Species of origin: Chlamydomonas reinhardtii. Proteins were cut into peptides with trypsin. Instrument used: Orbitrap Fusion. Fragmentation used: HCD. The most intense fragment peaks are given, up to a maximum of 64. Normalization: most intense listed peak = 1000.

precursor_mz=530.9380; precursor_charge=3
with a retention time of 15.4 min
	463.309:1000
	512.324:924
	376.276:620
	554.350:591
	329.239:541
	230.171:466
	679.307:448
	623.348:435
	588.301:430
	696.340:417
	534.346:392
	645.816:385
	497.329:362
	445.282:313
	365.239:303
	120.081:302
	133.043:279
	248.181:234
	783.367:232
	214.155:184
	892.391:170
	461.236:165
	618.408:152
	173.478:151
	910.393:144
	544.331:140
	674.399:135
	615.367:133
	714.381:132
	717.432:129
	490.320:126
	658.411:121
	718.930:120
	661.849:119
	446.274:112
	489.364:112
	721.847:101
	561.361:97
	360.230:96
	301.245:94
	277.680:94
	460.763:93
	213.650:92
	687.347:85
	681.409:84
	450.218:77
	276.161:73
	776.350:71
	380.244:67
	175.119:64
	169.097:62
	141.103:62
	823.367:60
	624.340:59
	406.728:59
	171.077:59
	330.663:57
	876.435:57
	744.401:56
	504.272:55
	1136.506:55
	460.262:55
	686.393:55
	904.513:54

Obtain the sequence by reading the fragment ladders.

In neutral form, the 3+ precursor at m/z 530.9380 has a mass of 1589.792 Da.

y ions read from the C-terminal end; the starting point is water plus a proton (19.018):
y1 376.276: +357.258 = K(+229.16)
y2 463.309: +87.033 = S
y3 534.346: +71.037 = A
y4 681.409: +147.063 = F
Going from the last y ion to the whole peptide (MH+): 909.39 = an unresolved gap

Take a proton (1.007) as the start and read the b series from the N-terminus:
b2 461.236: +460.229 = possibly A + C(+57.02), after taking off the terminal +229.16 (order not shown)
b ion 679.307: +218.071 = possibly A + M(+15.99), or M + S (order not shown)
b ion 823.367: +144.060 = possibly G + S (order not shown)
b ion 910.393: +87.026 = S

The steps fix (460.229 Da)(218.071 Da)(144.060 Da)SFASK[TMT6plex], where a mass stands for residues that they leave open.

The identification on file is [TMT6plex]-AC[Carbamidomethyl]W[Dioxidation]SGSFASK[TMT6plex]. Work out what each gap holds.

Gap 460.229 -> [TMT6plex]-AC[Carbamidomethyl] (460.231)
Gap 218.071 -> W[Dioxidation] (218.069)
Gap 144.060 -> SG (144.053)
Whole peptide: calculated 1589.791 Da, measured 1589.792.

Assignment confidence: fairly high
Fragment matches:
120.081: F immonium
133.043: C(cam) immonium
230.171: intact tag
376.276: y1
446.274: y2-NH3
461.236: b2
463.309: y2
534.346: y3
679.307: b3
681.409: y4
823.367: b5
892.391: b6-H2O
910.393: b6